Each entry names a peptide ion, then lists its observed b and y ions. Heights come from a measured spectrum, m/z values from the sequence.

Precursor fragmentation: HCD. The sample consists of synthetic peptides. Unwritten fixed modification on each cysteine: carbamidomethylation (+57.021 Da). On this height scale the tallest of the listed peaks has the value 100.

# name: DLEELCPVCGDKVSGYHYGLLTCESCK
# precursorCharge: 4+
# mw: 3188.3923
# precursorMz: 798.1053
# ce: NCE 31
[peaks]
147.113 = 28.5 y1+ / 229.118 = 88.6 b2+ / 307.143 = 25.5 y2+ / 358.161 = 54.0 b3+ / 394.175 = 22.5 y3+ / 487.203 = 37.6 b4+ / 600.288 = 7.5 b5+ / 683.249 = 6.9 y5+ /
684.308 = 21.0 y11++ / 745.327 = 7.3 y19+++ / 778.350 = 5.7 y20+++ / 784.296 = 34.3 y6+ / 810.701 = 100.0 y21+++ / 837.866 = 6.3 y14++ / 864.045 = 71.1 y22+++ / 897.380 = 28.3 y7+ /
944.753 = 6.8 y24+++ / 951.448 = 17.5 y16++ / 1010.465 = 17.2 y8+ / 1037.472 = 35.6 y18++ / 1067.486 = 77.3 y9+ / 1117.487 = 41.6 y19++ / 1167.022 = 8.2 y20++ / 1215.548 = 70.6 y21++ /
1230.549 = 45.3 y10+ / 1295.563 = 17.2 y22++

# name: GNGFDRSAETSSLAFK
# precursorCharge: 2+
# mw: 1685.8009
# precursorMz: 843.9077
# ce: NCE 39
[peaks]
147.113 = 100.0 y1+ / 172.072 = 12.3 b2+ / 229.093 = 6.4 b3+ / 294.181 = 72.2 y2+ / 365.218 = 27.2 y3+ / 518.228 = 3.8 b10++ / 647.290 = 12.3 b6+ / 734.322 = 3.4 b7+ /
805.359 = 11.7 b8+ / 934.401 = 33.9 b9+ / 1035.449 = 9.2 b10+ / 1122.481 = 8.6 b11+ / 1209.513 = 39.5 b12+ / 1322.597 = 15.8 b13+ / 1393.634 = 11.6 b14+

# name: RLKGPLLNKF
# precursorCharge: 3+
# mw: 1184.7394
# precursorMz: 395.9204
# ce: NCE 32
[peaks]
166.086 = 100.0 y1+ / 228.158 = 33.2 b4++ / 261.158 = 17.4 y4++ / 270.192 = 29.1 b2+ / 276.684 = 31.9 b5++ / 294.181 = 49.5 y2+ / 333.227 = 38.5 b6++ / 366.226 = 13.9 y6++ /
389.769 = 19.1 b7++ / 398.287 = 81.2 b3+ / 408.224 = 35.4 y3+ / 446.790 = 16.1 b8++ / 455.309 = 87.4 b4+ / 510.837 = 9.3 b9++ / 521.308 = 32.8 y4+ / 634.392 = 24.0 y5+ /
665.446 = 38.0 b6+ / 778.530 = 25.0 b7+ / 892.573 = 21.1 b8+

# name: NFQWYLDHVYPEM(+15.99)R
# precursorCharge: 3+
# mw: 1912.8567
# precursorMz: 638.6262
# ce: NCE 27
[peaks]
175.119 = 2.5 y1+ / 262.119 = 18.1 b2+ / 274.628 = 2.1 y4++ / 322.154 = 7.5 y2+ / 390.177 = 15.1 b3+ / 451.197 = 0.6 y3+ / 474.224 = 5.9 y7++ / 531.737 = 7.8 y8++ /
548.250 = 24.2 y4+ / 552.749 = 0.8 b8++ / 576.257 = 2.8 b4+ / 588.279 = 17.5 y9++ / 669.811 = 44.7 y10++ / 711.313 = 21.5 y5+ / 739.320 = 0.8 b5+ / 762.851 = 100.0 y11++ /
810.381 = 8.5 y6+ / 826.880 = 69.3 y12++ / 900.414 = 6.6 y13++ / 947.440 = 6.2 y7+ / 1062.467 = 5.5 y8+ / 1175.551 = 3.7 y9+ / 1203.558 = 2.0 b9+ / 1338.615 = 2.5 y10+

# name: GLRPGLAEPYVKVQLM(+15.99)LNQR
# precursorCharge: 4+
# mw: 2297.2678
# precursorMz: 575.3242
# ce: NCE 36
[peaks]
171.113 = 3.3 b2+ / 175.119 = 12.9 y1+ / 297.690 = 6.3 b6++ / 303.178 = 7.7 y2+ / 327.214 = 27.6 b3+ / 333.208 = 20.8 b7++ / 397.730 = 16.7 b8++ / 417.220 = 23.7 y3+ /
481.288 = 30.4 b5+ / 502.282 = 13.8 y12+++ / 530.305 = 34.4 y4+ / 541.319 = 17.2 b15+++ / 573.327 = 28.7 y9++ / 594.372 = 69.1 b6+ / 622.861 = 24.3 y10++ / 665.409 = 100.0 b7+ /
677.340 = 19.4 y5+ / 704.392 = 16.9 y11++ / 752.919 = 26.9 y12++ / 790.424 = 20.9 y6+ / 794.452 = 72.9 b8+ / 918.483 = 35.0 y7+ / 1017.551 = 36.5 y8+ / 1145.646 = 16.1 y9+ /
1244.714 = 5.0 y10+

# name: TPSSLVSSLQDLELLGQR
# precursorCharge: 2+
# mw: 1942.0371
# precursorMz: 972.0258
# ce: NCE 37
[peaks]
360.199 = 27.6 y3+ / 473.283 = 20.9 y4+ / 486.256 = 34.4 b5+ / 586.367 = 40.2 y5+ / 828.494 = 61.9 y7+ / 943.521 = 23.6 y8+ / 1071.579 = 24.1 y9+ / 1184.663 = 20.2 y10+ /
1271.695 = 32.8 y11+ / 1358.727 = 100.0 y12+ / 1457.796 = 67.9 y13+ / 1744.944 = 20.2 y16+

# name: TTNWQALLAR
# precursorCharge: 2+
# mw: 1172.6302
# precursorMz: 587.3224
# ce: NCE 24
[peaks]
175.119 = 11.5 y1+ / 203.103 = 47.8 b2+ / 246.156 = 25.3 y2+ / 317.146 = 24.7 b3+ / 359.240 = 30.1 y3+ / 429.253 = 11.5 y7++ / 472.324 = 30.0 y4+ / 486.275 = 45.8 y8++ /
503.225 = 18.3 b4+ / 536.799 = 11.0 y9++ / 543.361 = 81.2 y5+ / 631.283 = 9.7 b5+ / 671.420 = 100.0 y6+ / 702.321 = 6.1 b6+ / 815.405 = 4.9 b7+ / 857.499 = 77.1 y7+ /
928.489 = 3.6 b8+ / 971.542 = 94.1 y8+ / 999.526 = 1.0 b9+ / 1072.590 = 3.3 y9+